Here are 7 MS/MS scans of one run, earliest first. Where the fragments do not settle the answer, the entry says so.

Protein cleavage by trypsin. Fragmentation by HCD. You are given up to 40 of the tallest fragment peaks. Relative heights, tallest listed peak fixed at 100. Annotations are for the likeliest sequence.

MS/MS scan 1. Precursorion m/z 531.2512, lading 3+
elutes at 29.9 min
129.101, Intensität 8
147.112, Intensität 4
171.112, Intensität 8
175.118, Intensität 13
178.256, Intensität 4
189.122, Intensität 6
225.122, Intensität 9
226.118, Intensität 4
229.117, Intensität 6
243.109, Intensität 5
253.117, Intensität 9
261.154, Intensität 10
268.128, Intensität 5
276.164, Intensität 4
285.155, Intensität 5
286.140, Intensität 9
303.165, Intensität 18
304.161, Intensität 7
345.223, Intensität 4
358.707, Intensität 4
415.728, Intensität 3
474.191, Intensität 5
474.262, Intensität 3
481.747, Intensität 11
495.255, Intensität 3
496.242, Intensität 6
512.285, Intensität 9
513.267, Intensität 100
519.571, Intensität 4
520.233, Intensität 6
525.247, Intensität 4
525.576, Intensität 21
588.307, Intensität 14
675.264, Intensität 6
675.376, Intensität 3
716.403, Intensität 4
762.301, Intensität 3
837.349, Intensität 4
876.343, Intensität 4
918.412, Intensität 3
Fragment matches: [(175.118, "y1+"), (286.140, "y5-NH3++"), (345.223, "y3+"), (358.707, "y6++"), (415.728, "y7++"), (474.191, "b4+"), (474.262, "y4+"), (525.247, "p-H2O+++"), (525.576, "p-NH3+++"), (588.307, "y5+"), (675.264, "b6+"), (716.403, "y6+"), (762.301, "b7+"), (876.343, "b8+")]
ID: RSDDSNSNKNEGIR - 99%

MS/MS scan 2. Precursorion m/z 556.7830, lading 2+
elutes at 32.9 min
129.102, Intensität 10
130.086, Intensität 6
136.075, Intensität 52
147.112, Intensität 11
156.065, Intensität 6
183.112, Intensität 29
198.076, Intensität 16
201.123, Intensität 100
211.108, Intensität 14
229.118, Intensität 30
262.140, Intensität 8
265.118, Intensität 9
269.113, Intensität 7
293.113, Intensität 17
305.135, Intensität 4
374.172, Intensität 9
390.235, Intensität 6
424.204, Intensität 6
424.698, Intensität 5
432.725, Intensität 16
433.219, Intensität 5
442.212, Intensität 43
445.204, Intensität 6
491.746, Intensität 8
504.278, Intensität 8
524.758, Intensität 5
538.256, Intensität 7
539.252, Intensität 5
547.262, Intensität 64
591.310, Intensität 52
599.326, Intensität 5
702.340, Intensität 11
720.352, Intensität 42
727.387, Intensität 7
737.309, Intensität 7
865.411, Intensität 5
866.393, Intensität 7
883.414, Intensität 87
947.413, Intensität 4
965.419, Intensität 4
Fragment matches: [(424.204, "y7-NH3++"), (432.725, "y7++"), (599.326, "y5+"), (727.387, "y6+")]
ID: TFHQVHSTR - 90%

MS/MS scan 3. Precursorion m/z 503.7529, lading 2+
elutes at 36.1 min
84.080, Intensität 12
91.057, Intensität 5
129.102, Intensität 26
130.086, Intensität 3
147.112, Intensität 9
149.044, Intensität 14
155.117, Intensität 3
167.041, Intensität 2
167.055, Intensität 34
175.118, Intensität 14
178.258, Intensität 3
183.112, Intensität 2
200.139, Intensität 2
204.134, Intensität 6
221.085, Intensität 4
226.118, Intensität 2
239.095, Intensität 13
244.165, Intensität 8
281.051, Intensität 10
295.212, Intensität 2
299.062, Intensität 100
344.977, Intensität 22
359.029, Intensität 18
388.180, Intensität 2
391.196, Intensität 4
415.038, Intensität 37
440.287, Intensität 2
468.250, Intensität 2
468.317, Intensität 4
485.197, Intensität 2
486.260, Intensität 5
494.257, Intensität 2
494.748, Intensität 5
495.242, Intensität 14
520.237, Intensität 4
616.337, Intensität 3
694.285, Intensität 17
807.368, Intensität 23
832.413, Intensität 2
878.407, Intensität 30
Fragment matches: [(84.080, "K-NH3 immonium"), (175.118, "y1+"), (183.112, "b2-NH3+"), (200.139, "b2+"), (295.212, "b3-H2O+"), (391.196, "y3+"), (494.748, "p-H2O++"), (495.242, "p-NH3++"), (520.237, "y4+"), (694.285, "y5+"), (807.368, "y6+"), (878.407, "y7+")]
ID: KALC[+71.0371]ESER - 90%

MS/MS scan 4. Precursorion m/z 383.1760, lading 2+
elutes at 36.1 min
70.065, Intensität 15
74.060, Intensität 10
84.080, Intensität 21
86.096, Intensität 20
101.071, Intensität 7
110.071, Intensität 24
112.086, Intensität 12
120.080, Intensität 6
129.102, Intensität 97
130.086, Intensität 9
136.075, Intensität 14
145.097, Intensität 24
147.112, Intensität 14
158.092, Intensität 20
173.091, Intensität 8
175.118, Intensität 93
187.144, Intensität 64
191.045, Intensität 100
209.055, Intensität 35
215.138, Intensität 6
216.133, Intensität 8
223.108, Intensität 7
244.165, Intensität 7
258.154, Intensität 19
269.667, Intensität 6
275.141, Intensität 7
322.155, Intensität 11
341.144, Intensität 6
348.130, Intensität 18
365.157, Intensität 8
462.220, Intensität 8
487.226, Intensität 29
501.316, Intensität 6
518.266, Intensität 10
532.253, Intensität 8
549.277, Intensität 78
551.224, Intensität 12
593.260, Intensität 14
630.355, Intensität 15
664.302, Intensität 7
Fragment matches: [(74.060, "a1+"), (84.080, "K-NH3 immonium"), (129.102, "y1-H2O+"), (130.086, "y1-NH3+"), (145.097, "a2+"), (147.112, "y1+"), (173.091, "b2+"), (462.220, "y4+"), (593.260, "y5+"), (664.302, "y6+")]
ID: TAMDAEK - 90%

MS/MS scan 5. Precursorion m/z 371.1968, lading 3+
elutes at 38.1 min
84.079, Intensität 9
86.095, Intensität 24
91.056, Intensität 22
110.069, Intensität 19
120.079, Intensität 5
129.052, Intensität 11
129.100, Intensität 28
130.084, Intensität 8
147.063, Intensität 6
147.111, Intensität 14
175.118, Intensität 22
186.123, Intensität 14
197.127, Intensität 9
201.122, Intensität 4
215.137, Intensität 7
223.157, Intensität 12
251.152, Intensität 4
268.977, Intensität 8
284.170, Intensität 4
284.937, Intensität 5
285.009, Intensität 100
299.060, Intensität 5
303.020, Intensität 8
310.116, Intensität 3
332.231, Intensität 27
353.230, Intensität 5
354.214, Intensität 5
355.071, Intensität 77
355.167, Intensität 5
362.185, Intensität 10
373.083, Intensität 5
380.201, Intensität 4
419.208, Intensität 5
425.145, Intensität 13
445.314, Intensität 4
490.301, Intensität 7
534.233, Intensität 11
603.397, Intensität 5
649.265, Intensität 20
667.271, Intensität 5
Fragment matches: [(86.095, "L/I immonium"), (110.069, "H immonium"), (130.084, "y1-NH3+"), (147.111, "y1+"), (215.137, "a2+"), (223.157, "y4++"), (310.116, "int HGD"), (332.231, "y3+"), (362.185, "b3-H2O+"), (419.208, "b4-H2O+"), (425.145, "int HGDD"), (445.314, "y4+"), (534.233, "b5-H2O+"), (649.265, "b6-H2O+"), (667.271, "b6+")]
ID: ELHGDDIGKK - 90%

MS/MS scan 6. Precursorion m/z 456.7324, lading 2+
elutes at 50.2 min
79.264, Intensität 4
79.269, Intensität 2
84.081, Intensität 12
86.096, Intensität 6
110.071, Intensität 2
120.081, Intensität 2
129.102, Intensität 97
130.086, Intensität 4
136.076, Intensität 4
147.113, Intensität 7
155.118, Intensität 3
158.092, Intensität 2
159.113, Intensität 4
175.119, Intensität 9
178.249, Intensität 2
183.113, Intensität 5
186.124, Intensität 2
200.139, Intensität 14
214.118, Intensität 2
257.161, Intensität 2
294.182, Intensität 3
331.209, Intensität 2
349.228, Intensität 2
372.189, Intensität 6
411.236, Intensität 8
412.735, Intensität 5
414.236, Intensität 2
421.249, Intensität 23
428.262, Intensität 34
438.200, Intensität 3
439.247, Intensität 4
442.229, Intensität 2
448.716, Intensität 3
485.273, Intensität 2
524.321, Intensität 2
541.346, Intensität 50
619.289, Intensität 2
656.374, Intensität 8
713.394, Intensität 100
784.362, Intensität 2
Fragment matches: [(84.081, "K-NH3 immonium"), (86.096, "L/I immonium"), (120.081, "F immonium"), (129.102, "y1-H2O+"), (130.086, "y1-NH3+"), (147.113, "y1+"), (294.182, "y2+"), (619.289, "b5+")]
ID: M(ox)LSRDFK - 35% / KFNNDFK - 25%
The evidence is split between these peptides.

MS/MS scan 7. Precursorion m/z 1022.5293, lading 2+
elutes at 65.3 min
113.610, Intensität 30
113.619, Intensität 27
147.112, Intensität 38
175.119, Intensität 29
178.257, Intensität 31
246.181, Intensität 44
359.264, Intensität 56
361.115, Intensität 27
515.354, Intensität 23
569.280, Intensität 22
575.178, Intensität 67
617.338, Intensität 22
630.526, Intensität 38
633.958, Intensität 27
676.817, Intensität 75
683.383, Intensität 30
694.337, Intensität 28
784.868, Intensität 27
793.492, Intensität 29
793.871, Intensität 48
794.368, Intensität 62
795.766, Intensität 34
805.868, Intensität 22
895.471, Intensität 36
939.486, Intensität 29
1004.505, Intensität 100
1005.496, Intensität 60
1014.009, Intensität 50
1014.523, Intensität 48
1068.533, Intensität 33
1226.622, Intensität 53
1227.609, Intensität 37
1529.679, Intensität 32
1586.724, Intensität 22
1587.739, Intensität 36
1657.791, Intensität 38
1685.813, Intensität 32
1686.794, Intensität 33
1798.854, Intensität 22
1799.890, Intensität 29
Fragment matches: [(147.112, "y1+"), (246.181, "y2+"), (359.264, "y3+"), (361.115, "int C[+71.0371]EG"), (515.354, "y5+"), (569.280, "b11-H2O++"), (683.383, "b7+"), (784.868, "b15-H2O++"), (793.871, "b15++"), (794.368, "b15++ isotope"), (939.486, "b9+"), (1014.009, "p-NH3++"), (1068.533, "b10+"), (1226.622, "b12+"), (1529.679, "b14+"), (1586.724, "b15+"), (1587.739, "y15-NH3+"), (1657.791, "a16+"), (1685.813, "b16+"), (1798.854, "b17+")]
ID: RPSVTAAQQESAC[+71.0371]EGVLVK - 90%